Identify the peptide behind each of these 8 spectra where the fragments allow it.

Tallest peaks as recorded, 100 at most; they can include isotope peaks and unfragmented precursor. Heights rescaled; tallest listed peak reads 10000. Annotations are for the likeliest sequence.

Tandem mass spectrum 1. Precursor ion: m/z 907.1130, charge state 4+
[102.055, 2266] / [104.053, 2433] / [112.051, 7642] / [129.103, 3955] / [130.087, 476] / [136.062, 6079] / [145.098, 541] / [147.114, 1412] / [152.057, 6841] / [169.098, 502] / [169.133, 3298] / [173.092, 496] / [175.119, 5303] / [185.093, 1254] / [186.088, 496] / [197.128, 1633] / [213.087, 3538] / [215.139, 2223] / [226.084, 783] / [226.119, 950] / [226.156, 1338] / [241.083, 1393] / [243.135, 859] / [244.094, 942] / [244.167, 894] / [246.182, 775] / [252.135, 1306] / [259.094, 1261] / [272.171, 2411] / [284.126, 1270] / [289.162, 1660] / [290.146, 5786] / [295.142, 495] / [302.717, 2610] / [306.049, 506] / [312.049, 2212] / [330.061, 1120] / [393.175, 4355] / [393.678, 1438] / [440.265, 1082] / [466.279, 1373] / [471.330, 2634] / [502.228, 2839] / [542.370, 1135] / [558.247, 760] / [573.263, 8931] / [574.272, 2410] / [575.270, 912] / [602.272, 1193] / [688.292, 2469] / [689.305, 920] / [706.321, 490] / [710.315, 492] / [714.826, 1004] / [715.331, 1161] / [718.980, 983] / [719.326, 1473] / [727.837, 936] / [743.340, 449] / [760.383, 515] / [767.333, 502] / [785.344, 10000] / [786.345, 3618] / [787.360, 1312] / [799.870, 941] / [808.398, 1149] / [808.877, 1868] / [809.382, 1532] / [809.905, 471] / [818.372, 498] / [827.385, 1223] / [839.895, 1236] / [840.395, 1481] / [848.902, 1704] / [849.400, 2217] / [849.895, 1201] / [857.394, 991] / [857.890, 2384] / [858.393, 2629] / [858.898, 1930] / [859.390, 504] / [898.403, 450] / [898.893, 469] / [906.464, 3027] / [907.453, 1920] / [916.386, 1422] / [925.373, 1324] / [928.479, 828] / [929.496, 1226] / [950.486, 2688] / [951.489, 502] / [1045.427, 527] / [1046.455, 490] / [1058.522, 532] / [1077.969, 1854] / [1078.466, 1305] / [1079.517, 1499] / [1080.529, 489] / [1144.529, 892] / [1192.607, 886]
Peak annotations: 175.119 (y1) | 290.146 (y2) | 502.228 (y4) | 573.263 (y5) | 688.292 (y6) | 785.344 (y7) | 393.175 (y7++) | 916.386 (y8) | 1045.427 (y9) | 186.088 (b2) | 558.247 (b5) | 767.333 (y7-H2O) | 284.126 (int. PDA) | 102.055 (imm. E) | 104.053 (imm. M) | 393.678 (y7++ M+1) | 786.345 (y7 M+1)
Peptide candidates: {"GQKEDS(ph)TATGSKETT(ph)PDVGSANEEEMPDAPDDR selected as M+1": "20%", "GQKEDST(ph)ATGSKETT(ph)PDVGSANEEEMPDAPDDR selected as M+1": "10%", "GQKEDS(ph)TATGSKET(ph)TPDVGSANEEEMPDAPDDR selected as M+1": "10%", "GQKEDS(ph)TAT(ph)GSKETTPDVGSANEEEMPDAPDDR selected as M+1": "10%", "anything else": "50%"}

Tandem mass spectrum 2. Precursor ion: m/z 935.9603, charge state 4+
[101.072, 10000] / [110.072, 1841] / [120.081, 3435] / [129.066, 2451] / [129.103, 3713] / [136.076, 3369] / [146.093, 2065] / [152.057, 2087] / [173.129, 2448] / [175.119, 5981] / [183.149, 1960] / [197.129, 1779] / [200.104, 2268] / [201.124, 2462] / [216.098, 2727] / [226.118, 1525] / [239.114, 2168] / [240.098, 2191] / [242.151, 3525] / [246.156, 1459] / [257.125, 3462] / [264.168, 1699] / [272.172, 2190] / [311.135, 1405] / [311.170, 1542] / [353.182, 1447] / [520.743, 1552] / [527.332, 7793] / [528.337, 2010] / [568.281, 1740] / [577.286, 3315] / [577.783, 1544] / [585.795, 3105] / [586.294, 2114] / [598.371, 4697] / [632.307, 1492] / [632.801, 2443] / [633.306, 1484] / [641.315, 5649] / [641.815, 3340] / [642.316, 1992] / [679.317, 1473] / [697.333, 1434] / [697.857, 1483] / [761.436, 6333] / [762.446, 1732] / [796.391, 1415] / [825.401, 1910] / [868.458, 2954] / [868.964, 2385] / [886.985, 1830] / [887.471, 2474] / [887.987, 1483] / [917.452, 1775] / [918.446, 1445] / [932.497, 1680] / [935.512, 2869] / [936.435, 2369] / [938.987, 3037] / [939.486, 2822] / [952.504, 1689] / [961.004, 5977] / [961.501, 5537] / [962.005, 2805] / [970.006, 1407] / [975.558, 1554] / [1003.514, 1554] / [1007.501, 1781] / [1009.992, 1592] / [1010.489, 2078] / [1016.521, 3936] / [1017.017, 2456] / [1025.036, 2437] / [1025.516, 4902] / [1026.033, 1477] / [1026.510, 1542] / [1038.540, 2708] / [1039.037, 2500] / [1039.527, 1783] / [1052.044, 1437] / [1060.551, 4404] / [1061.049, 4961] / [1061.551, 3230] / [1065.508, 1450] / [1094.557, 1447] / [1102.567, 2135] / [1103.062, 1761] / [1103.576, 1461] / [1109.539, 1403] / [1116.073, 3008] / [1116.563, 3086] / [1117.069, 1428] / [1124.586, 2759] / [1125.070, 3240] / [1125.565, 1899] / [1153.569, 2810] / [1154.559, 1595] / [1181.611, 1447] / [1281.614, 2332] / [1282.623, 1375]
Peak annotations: 175.119 (y1) | 246.156 (y2) | 527.332 (y5) | 264.168 (y5++) | 598.371 (y6) | 761.436 (y7) | 975.558 (y9) | 917.452 (y16++) | 1009.992 (y18++) | 1109.539 (y20++) | 201.124 (b2) | 796.391 (b7) | 1025.516 (b9) | 1153.569 (b10) | 577.286 (b10++) | 1281.614 (b11) | 641.315 (b11++) | 697.857 (b12++) | 868.458 (y16-H3PO4++) | 932.497 (y17-H3PO4++) | 961.004 (y18-H3PO4++) | 1025.036 (y19-H3PO4++) | 1065.508 (y19-NH3++) | 1060.551 (y20-H3PO4++) | 1124.586 (y21-H3PO4++) | 311.170 (b3-H2O) | 1007.501 (b9-H2O) | 568.281 (b10-H2O++) | 632.307 (b11-H2O++) | 632.801 (b11-NH3++) | 173.129 (a2) | 1125.565 (a10) | 200.104 (int. QA) | 216.098 (int. SQ) | 239.114 (int. TH) | 242.151 (int. QI) | 257.125 (int. QQ) | 101.072 (imm. Q) | 110.072 (imm. H) | 136.076 (imm. Y) | 528.337 (y5 M+1) | 577.783 (b10++ M+1) | 633.306 (b11-NH3++ M+1) | 641.815 (b11++ M+1) | 642.316 (b11++ M+2) | 762.446 (y7 M+1) | 868.964 (y16-H3PO4++ M+1) | 961.501 (y18-H3PO4++ M+1) | 962.005 (y18-H3PO4++ M+2) | 1010.489 (y18++ M+1) | 1061.049 (y20-H3PO4++ M+1) | 1061.551 (y20-H3PO4++ M+2) | 1282.623 (b11 M+1)
Peptide candidates: {"LSQQTTHTQQQIQAQGQSYSRPTS(ph)TLYAPIAAR selected as M+1": "50%", "LSQQTTHTQQQIQAQGQSYS(ph)RPTSTLYAPIAAR selected as M+1": "25%", "LSQQTTHTQQQIQAQGQSYSRPT(ph)STLYAPIAAR selected as M+1": "15%", "LSQQTTHTQQQIQAQGQS(ph)YSRPTSTLYAPIAAR selected as M+1": "5%"}

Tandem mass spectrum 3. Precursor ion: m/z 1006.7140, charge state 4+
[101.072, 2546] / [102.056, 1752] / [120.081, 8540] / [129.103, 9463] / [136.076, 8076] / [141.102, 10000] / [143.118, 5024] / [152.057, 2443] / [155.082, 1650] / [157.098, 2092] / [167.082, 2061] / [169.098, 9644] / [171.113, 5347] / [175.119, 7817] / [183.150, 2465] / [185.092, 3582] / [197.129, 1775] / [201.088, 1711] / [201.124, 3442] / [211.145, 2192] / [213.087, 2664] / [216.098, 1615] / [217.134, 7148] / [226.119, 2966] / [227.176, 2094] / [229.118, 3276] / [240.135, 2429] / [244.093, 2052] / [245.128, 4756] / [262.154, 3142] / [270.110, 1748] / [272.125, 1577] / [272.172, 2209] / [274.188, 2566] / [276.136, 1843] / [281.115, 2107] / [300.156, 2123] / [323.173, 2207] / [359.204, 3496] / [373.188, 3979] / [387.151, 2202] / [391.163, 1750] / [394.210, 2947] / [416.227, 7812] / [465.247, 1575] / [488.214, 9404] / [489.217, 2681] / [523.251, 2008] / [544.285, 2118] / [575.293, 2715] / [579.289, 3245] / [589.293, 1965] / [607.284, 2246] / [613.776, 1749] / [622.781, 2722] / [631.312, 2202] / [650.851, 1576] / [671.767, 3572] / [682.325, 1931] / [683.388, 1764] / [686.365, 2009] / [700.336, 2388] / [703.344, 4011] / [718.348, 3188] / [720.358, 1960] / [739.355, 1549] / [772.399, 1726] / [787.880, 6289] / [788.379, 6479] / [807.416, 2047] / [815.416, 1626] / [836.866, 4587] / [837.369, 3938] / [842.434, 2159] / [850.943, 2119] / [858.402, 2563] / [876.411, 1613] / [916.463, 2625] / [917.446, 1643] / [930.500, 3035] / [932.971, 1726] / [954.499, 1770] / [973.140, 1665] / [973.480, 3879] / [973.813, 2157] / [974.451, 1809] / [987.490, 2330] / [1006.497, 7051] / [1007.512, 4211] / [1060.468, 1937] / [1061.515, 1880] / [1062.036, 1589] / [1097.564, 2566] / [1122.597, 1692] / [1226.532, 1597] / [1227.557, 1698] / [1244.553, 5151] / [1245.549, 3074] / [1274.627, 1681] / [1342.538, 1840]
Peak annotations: 175.119 (y1) | 262.154 (y2) | 359.204 (y3) | 416.227 (y4) | 544.285 (y5) | 631.312 (y6) | 718.348 (y7) | 876.411 (y9) | 1342.538 (y13) | 671.767 (y13++) | 169.098 (b2) | 394.210 (b4) | 465.247 (b5) | 686.365 (b13++) | 807.416 (b16++) | 850.943 (b17++) | 245.128 (y2-NH3) | 700.336 (y7-H2O) | 858.402 (y9-H2O) | 1060.468 (y11-H3PO4) | 1244.553 (y13-H3PO4) | 622.781 (y13-H3PO4++) | 842.434 (b17-NH3++) | 1274.627 (b24-NH3++) | 141.102 (a2) | 323.173 (int. PPQ) | 373.188 (int. PFQ) | 391.163 (int. FQD) | 488.214 (int. DPFQ) | 523.251 (int. PPQAE) | 101.072 (imm. Q) | 102.056 (imm. E) | 120.081 (imm. F) | 136.076 (imm. Y) | 489.217 (int. DPFQ M+1) | 1245.549 (y13-H3PO4 M+1)
Peptide candidates: {"APPQAENPRPTLVAGNSYLTDPFQDPSS(ph)DSASSQGPSR selected as M+2": "40%", "APPQAENPRPTLVAGNSYLTDPFQDPSSDS(ph)ASSQGPSR selected as M+2": "35%", "APPQAENPRPTLVAGNSYLTDPFQDPSSDSAS(ph)SQGPSR selected as M+2": "10%", "anything else": "15%"}

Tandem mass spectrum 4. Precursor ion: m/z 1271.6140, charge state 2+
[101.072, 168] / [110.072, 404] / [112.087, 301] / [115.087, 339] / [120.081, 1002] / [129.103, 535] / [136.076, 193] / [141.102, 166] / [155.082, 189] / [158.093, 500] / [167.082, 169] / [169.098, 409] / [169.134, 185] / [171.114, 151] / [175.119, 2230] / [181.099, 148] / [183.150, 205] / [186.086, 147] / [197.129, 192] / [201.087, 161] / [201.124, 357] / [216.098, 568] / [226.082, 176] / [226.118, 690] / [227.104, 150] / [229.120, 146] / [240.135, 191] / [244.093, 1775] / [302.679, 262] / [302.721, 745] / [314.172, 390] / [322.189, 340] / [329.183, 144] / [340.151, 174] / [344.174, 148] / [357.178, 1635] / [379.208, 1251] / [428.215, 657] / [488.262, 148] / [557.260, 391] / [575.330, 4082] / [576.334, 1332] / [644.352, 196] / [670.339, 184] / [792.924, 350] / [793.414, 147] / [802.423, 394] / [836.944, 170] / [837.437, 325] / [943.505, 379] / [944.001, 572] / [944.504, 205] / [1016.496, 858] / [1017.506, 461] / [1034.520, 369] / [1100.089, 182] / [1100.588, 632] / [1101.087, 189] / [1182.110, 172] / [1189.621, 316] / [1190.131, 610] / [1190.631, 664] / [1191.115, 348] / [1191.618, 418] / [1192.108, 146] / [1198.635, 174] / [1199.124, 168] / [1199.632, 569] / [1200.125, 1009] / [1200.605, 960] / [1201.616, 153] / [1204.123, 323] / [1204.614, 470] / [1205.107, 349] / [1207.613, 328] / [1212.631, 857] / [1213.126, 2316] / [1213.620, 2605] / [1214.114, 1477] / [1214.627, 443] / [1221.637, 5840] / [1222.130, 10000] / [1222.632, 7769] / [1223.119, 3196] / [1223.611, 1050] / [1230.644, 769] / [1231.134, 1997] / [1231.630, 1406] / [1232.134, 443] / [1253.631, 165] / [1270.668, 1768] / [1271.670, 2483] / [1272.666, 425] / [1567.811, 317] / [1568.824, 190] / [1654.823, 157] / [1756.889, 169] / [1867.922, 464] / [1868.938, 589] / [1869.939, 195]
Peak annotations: 175.119 (y1) | 322.189 (y2) | 379.208 (y3) | 575.330 (y5) | 244.093 (b2) | 357.178 (b3) | 428.215 (b4) | 557.260 (b5) | 670.339 (b6) | 158.093 (y1-NH3) | 644.352 (y6-H3PO4) | 1016.496 (y10-H3PO4) | 792.924 (y15-H3PO4++) | 943.505 (y18-H3PO4++) | 1100.089 (y21-H3PO4++) | 226.082 (b2-H2O) | 340.151 (b3-NH3) | 1253.631 (b12-NH3) | 1867.922 (b18-H3PO4) | 216.098 (a2) | 329.183 (a3) | 1221.637 (precursor-H3PO4++) | 155.082 (int. PG) | 169.134 (int. PV-CO) | 197.129 (int. PV) | 201.087 (int. AE) | 314.172 (int. ELA) | 112.087 (imm. R-NH3) | 120.081 (imm. F) | 576.334 (y5 M+1) | 944.001 (y18-H3PO4++ M+1) | 944.504 (y18-H3PO4++ M+2) | 1017.506 (y10-H3PO4 M+1) | 1100.588 (y21-H3PO4++ M+1) | 1101.087 (y21-H3PO4++ M+2) | 1222.130 (precursor-H3PO4++ M+1) | 1222.632 (precursor-H3PO4++ M+2) | 1868.938 (b18-H3PO4 M+1) | 1869.939 (b18-H3PO4 M+2)
Peptide candidates: {"NELAELTSPTLTRPGSMS(ph)PVGFR selected as M+2": "75%", "NELAELTSPTLTRPGS(ph)MSPVGFR selected as M+2": "10%", "NELAELTSPTLT(ph)RPGSMSPVGFR selected as M+2": "5%"}

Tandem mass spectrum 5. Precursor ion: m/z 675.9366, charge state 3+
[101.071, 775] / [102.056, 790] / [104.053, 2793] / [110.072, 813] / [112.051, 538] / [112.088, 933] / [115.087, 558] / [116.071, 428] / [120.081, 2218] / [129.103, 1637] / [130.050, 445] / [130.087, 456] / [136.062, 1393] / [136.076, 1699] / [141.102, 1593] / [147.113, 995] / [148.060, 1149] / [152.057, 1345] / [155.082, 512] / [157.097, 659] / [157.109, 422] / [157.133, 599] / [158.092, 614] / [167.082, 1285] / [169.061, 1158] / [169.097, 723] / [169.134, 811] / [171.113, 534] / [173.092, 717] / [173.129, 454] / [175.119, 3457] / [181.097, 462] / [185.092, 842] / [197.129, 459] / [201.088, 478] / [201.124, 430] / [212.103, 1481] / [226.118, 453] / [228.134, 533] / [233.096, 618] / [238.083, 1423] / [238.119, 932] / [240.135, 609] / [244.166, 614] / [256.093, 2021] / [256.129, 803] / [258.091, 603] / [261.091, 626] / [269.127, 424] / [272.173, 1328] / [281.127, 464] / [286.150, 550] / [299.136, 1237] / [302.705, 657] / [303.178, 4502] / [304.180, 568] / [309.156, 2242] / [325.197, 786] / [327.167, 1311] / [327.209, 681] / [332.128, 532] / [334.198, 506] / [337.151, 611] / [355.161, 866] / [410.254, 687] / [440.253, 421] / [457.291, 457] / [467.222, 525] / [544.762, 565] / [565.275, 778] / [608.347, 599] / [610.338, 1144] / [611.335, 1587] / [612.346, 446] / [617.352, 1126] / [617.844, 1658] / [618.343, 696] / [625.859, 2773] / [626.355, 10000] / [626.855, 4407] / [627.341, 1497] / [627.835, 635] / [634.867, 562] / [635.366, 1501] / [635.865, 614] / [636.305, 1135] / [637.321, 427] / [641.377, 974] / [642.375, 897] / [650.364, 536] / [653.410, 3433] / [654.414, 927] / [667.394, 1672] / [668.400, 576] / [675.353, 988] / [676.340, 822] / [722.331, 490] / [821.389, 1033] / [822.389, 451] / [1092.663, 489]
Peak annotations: 175.119 (y1) | 303.178 (y2) | 565.275 (y4) | 636.305 (y5) | 821.389 (y7) | 157.109 (y1-H2O) | 158.092 (y1-NH3) | 286.150 (y2-NH3) | 544.762 (y10-H3PO4++) | 258.091 (b3-H2O) | 101.071 (imm. Q) | 102.056 (imm. E) | 104.053 (imm. M) | 112.088 (imm. R-NH3) | 120.081 (imm. F) | 304.180 (y2 M+1) | 822.389 (y7 M+1)
Peptide candidates: {"GSMEAMTMS(ph)PTGQAFDQR selected as M+1": "95%"}
Order not fixed by the main ion series: G1-T11, G12-Q13, F15-D16

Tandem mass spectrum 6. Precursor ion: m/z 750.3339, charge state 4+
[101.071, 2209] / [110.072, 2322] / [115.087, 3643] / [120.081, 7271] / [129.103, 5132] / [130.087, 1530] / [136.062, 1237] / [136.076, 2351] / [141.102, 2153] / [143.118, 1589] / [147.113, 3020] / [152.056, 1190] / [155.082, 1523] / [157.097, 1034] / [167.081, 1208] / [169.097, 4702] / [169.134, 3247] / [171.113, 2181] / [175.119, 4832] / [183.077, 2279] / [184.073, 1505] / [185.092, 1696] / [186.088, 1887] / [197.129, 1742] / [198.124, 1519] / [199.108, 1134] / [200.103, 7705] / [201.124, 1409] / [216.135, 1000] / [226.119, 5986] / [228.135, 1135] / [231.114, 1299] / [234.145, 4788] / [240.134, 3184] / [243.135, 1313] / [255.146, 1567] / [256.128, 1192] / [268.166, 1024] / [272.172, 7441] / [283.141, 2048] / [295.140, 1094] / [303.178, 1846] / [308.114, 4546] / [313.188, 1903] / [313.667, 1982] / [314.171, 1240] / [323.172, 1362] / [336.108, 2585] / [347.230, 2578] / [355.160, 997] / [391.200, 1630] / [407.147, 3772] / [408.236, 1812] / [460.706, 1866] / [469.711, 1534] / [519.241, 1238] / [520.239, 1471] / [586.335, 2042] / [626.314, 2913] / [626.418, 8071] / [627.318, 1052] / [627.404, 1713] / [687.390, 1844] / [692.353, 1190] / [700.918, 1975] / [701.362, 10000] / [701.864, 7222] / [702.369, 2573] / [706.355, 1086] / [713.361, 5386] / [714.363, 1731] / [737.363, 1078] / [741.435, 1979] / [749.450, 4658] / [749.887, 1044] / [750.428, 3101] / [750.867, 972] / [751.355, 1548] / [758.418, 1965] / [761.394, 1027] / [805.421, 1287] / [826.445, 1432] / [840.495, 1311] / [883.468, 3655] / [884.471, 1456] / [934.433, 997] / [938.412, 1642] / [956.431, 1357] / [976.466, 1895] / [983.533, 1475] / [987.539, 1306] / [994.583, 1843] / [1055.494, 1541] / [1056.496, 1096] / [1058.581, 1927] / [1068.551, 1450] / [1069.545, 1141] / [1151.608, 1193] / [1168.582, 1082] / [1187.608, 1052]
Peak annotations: 175.119 (y1) | 272.172 (y2) | 313.667 (y5++) | 713.361 (y6) | 826.445 (y7) | 883.468 (y8) | 1068.551 (y10) | 255.146 (y2-NH3) | 283.141 (int. PQG) | 355.160 (int. PQE) | 101.071 (imm. Q) | 110.072 (imm. H) | 120.081 (imm. F) | 136.076 (imm. Y) | 314.171 (y5++ M+1) | 714.363 (y6 M+1) | 884.471 (y8 M+1) | 1069.545 (y10 M+1)
Peptide candidates: {"SGSSANMYAHS(ph)PSLFSPQGQGLSPQEPR selected as M+1": "30%", "SGSSANMYAHSPSLFS(ph)PQGQGLSPQEPR selected as M+1": "15%", "SGS(ph)SANMYAHSPSLFSPQGQGLSPQEPR selected as M+1": "10%", "SGSS(ph)ANMYAHSPSLFSPQGQGLSPQEPR selected as M+1": "10%", "anything else": "35%"}

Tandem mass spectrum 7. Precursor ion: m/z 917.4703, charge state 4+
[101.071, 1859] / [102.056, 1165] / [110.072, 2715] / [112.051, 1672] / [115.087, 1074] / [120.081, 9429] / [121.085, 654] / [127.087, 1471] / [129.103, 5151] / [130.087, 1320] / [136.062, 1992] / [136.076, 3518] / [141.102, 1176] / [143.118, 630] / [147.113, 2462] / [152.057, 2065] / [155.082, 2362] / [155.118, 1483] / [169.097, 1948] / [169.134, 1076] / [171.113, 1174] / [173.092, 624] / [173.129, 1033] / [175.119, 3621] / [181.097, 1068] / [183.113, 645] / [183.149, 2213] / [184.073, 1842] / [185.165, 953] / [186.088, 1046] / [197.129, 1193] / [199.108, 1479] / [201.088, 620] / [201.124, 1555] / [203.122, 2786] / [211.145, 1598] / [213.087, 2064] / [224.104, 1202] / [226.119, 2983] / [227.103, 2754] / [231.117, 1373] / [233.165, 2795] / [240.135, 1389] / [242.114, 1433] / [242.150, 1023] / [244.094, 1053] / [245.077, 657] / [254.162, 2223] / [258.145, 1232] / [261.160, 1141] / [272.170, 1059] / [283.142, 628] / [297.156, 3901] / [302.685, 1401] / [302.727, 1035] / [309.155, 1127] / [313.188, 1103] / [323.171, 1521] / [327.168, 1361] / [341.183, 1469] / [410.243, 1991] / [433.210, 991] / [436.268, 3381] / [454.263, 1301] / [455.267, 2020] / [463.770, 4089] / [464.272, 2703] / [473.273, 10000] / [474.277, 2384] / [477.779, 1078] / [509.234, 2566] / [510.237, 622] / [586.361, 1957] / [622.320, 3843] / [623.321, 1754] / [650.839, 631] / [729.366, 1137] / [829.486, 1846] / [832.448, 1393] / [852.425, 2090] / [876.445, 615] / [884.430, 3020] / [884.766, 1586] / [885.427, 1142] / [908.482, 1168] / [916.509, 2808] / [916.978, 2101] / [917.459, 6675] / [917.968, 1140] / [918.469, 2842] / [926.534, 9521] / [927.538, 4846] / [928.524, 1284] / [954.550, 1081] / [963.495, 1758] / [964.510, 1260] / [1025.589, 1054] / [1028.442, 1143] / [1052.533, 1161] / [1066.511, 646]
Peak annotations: 147.113 (y1) | 473.273 (y4) | 586.361 (y5) | 829.486 (y8) | 926.534 (y9) | 463.770 (y9++) | 1025.589 (y10) | 231.117 (b2) | 852.425 (b8) | 129.103 (y1-H2O) | 130.087 (y1-NH3) | 258.145 (y2-NH3) | 455.267 (y4-H2O) | 203.122 (a2) | 224.104 (int. PGS-H2O) | 242.114 (int. PGS) | 297.156 (int. PAQ) | 309.155 (int. PTQ-H2O) | 313.188 (int. AQI) | 327.168 (int. PTQ) | 341.183 (int. VPGS) | 410.243 (int. PAQI) | 509.234 (int. PDPAQ) | 622.320 (int. PDPAQI) | 101.071 (imm. Q) | 102.056 (imm. E) | 464.272 (y9++ M+1) | 474.277 (y4 M+1) | 510.237 (int. PDPAQ M+1) | 623.321 (int. PDPAQI M+1) | 927.538 (y9 M+1)
Peptide candidates: {"VMPDPAQIPLPESS(ph)PSKDEELSLVVPGSVLPTQK selected as M+2": "55%", "VMPDPAQIPLPES(ph)SPSKDEELSLVVPGSVLPTQK selected as M+2": "15%", "VMPDPAQIPLPESSPSKDEELS(ph)LVVPGSVLPTQK selected as M+2": "10%", "VMPDPAQIPLPESSPS(ph)KDEELSLVVPGSVLPTQK selected as M+2": "10%"}

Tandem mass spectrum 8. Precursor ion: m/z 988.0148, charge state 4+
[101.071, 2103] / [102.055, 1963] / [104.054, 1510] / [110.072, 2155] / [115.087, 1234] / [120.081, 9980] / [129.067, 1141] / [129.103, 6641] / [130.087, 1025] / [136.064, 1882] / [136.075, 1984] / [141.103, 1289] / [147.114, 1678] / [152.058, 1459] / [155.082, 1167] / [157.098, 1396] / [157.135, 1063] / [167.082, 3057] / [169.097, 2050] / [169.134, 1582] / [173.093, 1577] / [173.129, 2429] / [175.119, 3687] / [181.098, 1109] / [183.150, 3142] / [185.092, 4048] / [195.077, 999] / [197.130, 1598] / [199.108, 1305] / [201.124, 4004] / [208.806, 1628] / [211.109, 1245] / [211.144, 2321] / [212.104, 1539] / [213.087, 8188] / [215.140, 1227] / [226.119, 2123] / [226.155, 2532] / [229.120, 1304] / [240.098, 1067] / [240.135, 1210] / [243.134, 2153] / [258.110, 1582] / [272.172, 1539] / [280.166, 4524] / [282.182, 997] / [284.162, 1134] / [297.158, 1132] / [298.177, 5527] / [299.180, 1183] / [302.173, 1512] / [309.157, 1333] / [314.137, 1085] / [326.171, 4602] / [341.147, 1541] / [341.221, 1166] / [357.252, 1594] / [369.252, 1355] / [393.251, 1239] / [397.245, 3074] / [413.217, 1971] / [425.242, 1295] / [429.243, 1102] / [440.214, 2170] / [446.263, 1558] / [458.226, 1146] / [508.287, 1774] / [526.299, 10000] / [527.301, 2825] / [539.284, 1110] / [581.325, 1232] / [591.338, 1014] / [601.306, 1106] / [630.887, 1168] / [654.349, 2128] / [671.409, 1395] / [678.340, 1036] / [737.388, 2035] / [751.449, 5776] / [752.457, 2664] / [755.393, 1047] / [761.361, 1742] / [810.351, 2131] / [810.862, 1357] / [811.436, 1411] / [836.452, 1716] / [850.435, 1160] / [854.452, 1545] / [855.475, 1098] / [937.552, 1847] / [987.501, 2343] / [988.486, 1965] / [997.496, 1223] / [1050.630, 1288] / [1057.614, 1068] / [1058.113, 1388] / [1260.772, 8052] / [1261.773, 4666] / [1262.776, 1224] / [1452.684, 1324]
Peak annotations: 147.114 (y1) | 429.243 (y4) | 526.299 (y5) | 751.449 (y7) | 937.552 (y9) | 1050.630 (y10) | 1260.772 (y12) | 630.887 (y12++) | 1057.614 (y20++) | 201.124 (b2) | 302.173 (b3) | 129.103 (y1-H2O) | 130.087 (y1-NH3) | 671.409 (y13-H2O++) | 284.162 (b3-H2O) | 581.325 (b6-H2O) | 173.129 (a2) | 280.166 (int. PSI-H2O) | 298.177 (int. PSI) | 326.171 (int. PDI) | 397.245 (int. IVPS) | 425.242 (int. PDIV) | 458.226 (int. VEQT) | 654.349 (int. PSIVEQ) | 101.071 (imm. Q) | 102.055 (imm. E) | 299.180 (int. PSI M+1) | 527.301 (y5 M+1) | 752.457 (y7 M+1) | 1058.113 (y20++ M+1) | 1261.773 (y12 M+1) | 1262.776 (y12 M+2)
Peptide candidates: {"SLTPSINEEQET(ph)PDIVPSIVEQTVPILSVPKPPGQK selected as M+2": "55%", "SLTPS(ph)INEEQETPDIVPSIVEQTVPILSVPKPPGQK selected as M+2": "30%", "anything else": "15%"}

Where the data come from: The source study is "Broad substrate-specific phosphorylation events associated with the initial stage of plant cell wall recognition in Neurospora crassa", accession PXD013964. The sample was sourced from Neurospora crassa. The peptides result from digestion with trypsin. Recorded on Q Exactive.